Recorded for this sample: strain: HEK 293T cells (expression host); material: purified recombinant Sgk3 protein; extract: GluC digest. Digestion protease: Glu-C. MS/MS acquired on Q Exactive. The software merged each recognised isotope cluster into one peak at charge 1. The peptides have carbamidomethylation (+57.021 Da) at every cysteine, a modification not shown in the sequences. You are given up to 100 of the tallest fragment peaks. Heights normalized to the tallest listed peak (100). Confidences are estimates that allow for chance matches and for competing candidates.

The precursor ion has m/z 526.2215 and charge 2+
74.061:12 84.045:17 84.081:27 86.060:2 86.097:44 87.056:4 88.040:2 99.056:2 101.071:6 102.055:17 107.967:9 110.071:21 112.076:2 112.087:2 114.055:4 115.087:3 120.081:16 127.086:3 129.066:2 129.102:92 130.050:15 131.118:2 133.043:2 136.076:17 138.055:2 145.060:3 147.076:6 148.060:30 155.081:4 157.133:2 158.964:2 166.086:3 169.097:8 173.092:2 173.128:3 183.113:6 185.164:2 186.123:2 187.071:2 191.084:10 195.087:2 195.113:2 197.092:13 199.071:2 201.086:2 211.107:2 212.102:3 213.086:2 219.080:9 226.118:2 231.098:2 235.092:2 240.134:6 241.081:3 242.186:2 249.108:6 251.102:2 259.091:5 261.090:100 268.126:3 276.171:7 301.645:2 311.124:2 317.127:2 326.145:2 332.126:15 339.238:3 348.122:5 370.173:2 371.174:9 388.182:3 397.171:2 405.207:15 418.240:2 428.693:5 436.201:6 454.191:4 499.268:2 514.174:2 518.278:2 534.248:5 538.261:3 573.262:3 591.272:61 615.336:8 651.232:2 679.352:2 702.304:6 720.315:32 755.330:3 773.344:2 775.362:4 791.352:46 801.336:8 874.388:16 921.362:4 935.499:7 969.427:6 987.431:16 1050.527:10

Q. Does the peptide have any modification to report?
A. Yes, it bears acetylation on the N-terminus and oxidation on M2.

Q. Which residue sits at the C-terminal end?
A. E = glutamate.

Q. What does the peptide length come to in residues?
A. Peptide length = 9 residues.

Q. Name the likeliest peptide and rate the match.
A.
- (ac)-AM(ox)AEGERTE (confidence 99%)

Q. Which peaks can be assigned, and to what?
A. 148.06 y1; 249.11 y2; 405.21 y3; 534.25 y4; 591.27 y5; 720.32 y6; 791.35 y7; 114.06 b1; 261.09 b2; 332.13 b3; 130.05 y1-H2O; 231.10 y2-H2O; 388.18 y3-NH3; 573.26 y5-H2O; 702.30 y6-H2O; 773.34 y7-H2O; 874.39 y8-CH4SO; 921.36 y8-NH3; 197.09 b2-CH4SO; 397.17 b4-CH4SO; 454.19 b5-CH4SO; 86.06 a1; 348.12 internal M(ox)AE; 74.06 Imm-T; 84.05 Imm-E-H2O; 102.06 Imm-E; 112.09 Imm-R-NH3

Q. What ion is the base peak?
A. The annotation at m/z 261.090 is b2, which stands for the first 2 residues (AM), charge 1+.

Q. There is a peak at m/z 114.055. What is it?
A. Peak m/z 114.055 -> b1: the first residue (A), charge 1+.

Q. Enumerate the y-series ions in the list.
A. y1, y2, y3, y4, y5, y6 and y7.